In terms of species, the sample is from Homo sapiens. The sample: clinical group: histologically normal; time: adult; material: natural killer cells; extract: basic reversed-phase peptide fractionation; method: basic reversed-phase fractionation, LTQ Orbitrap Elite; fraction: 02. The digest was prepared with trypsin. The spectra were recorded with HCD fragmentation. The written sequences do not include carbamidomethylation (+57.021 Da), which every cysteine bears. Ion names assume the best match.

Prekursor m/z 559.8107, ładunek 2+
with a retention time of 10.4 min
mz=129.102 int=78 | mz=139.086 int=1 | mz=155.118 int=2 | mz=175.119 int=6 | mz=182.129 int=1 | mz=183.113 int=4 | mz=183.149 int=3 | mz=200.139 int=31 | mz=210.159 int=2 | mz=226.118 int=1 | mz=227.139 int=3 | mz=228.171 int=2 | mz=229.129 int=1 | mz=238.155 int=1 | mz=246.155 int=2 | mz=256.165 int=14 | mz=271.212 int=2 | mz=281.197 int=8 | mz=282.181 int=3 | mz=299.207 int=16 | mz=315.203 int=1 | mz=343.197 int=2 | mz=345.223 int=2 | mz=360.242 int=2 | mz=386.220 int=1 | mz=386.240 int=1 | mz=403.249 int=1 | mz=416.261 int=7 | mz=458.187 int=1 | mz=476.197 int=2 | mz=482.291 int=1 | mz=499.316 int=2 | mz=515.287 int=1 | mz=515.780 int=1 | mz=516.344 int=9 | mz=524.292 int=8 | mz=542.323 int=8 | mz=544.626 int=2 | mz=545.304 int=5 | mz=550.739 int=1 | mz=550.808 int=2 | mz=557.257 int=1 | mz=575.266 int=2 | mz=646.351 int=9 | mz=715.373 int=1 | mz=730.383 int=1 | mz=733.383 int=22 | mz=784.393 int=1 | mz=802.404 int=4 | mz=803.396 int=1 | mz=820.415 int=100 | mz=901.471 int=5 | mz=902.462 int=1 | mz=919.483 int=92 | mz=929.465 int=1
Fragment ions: y1 at 175.119; y2 at 246.155; y3 at 345.223; y4 at 416.261; y5 at 545.304; y6 at 646.351; y7 at 733.383; y8 at 820.415; y9 at 919.483; y10^2 at 524.292; b2 at 200.139; b3 at 299.207; b4 at 386.240; y2-17 at 229.129; y7-18 at 715.373; y8-18 at 802.404; y8-17 at 803.396; y9-18 at 901.471; y9-17 at 902.462; y10-18^2 at 515.287; y10-17^2 at 515.780; b2-18 at 182.129; b2-17 at 183.113; b3-18 at 281.197; b3-17 at 282.181; a3 at 271.212; p-18^2 at 550.808; int(KV) at 228.171; int(KVS) at 315.203
Putative peptide: AKVSSTEAVAR - 0.99
Modifications: none; Error: -2.0 ppm; Cleavages seen: 10 of 10; Protein match: Perforin-1 (PRF1, P14222); Taxon: Homo sapiens; Measured neutral mass: 1117.607 Da; Order taken from the database: none